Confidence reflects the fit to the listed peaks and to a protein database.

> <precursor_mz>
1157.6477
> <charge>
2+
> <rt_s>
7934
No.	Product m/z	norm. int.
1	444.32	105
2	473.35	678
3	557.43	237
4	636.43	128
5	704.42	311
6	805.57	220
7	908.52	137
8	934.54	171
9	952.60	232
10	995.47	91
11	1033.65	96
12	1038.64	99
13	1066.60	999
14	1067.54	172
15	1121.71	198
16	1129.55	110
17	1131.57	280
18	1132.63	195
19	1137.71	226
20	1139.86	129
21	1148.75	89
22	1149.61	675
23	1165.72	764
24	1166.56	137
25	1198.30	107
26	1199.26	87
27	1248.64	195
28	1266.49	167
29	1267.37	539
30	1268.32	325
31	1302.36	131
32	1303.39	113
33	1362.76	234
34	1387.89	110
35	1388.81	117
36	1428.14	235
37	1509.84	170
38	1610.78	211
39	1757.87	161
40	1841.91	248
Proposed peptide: (tmt)-TLLFTFNVPGSGNTYPK(tmt) (0.99)
Mods: a TMT 6/10/11-plex tag on the N-terminus and a TMT 6/10/11-plex tag on K17
Bonds covered: 11 of 16
Source protein: PAT complex subunit CCDC47 (CCDC47, Q96A33)
Location: 358-374
Neutral mass: 2313.281 Da
Assignments:
b2 444.32
y2 473.35
b3 557.43
y3 636.43
b4 704.42
b5 805.57
y6 908.52
b6-18 934.54
b6 952.60
y7 995.47
a7 1038.64
b7 1066.60
b7 isotope 1067.54
y9-18 1131.57
a8 1137.71
y9 1149.61
b8 1165.72
b8 isotope 1166.56
y10 1248.64
y11 1362.76
b11-18 1388.81
y12 1509.84
y13 1610.78
y14 1757.87
b15 1841.91

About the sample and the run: Taxonomy: Homo sapiens. Sample details: fraction: 17. The proteins underwent trypsin digestion. Instrument: Orbitrap Fusion Lumos, CID. Fragment masses are of low resolution, good to about 0.5 m/z.